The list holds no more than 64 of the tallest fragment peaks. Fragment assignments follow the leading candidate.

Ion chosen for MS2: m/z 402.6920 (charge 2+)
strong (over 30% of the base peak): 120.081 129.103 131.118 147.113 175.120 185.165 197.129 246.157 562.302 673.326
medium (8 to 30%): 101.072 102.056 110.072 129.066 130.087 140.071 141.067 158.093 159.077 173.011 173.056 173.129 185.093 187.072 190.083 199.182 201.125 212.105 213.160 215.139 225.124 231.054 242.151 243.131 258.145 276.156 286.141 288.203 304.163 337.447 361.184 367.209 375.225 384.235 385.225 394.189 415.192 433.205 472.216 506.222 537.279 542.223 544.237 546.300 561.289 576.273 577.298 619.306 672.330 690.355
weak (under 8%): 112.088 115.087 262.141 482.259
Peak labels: imm(E) at 102.056, y1-H2O+ at 129.103, y1-NH3+ at 130.087, y1+ at 147.113, a2+ at 159.077, b2+ at 187.072, y2-H2O+ at 258.145, y2+ at 276.156, y3+ at 375.225, y6-NH3+ at 672.330
Sequence: DANEVEK - 0.70 / DAGADLDK - 0.20
Measured neutral mass: 803.369 Da

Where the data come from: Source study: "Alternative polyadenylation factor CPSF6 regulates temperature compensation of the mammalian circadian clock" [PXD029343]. The sample analysed here came from Homo sapiens. Conditions of this sample: strain: U-2 OS; material: cells. The protease here was trypsin. Spectra were acquired by HCD fragmentation; the instrument was Q Exactive HF.